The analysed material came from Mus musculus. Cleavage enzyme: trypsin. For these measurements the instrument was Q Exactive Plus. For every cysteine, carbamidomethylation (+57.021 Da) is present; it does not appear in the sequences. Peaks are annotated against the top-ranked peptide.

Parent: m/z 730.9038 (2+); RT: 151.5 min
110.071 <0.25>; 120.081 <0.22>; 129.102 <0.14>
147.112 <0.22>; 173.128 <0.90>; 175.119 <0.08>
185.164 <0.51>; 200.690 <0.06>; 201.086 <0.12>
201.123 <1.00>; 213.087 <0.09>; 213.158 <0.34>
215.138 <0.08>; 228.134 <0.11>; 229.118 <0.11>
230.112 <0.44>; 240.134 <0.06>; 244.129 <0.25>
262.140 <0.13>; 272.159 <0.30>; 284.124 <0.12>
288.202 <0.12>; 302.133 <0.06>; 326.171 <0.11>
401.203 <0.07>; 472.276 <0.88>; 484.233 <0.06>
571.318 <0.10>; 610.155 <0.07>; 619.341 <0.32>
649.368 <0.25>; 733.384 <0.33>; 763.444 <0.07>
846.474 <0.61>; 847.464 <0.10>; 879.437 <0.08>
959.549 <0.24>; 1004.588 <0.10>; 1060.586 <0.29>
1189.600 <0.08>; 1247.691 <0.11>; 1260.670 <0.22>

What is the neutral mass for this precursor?
1459.793 Da, calculated as (m/z − 1.00728) × 2.

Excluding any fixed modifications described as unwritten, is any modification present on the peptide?
No, nothing to report.

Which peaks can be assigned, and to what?
* 147.11 = y1
* 262.14 = y2
* 472.28 = y4
* 619.34 = y5
* 733.38 = y6
* 846.47 = y7
* 959.55 = y8
* 1060.59 = y9
* 1260.67 = y11
* 201.12 = b2
* 272.16 = b3
* 401.20 = b4
* 129.10 = y1-H2O
* 244.13 = y2-H2O
* 484.23 = b5-H2O
* 173.13 = a2
* 201.09 = int(AE)
* 215.14 = int(TI)
* 228.13 = int(LN)
* 229.12 = int(LD)
* 284.12 = int(AET-H2O)
* 302.13 = int(AET)
* 326.17 = int(PLD)
* 120.08 = immonium F

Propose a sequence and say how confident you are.
* SLAETILNFPLDK (99%)

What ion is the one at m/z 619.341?
m/z 619.341 is identified as y5, representing the last 5 residues (FPLDK), charge 1+.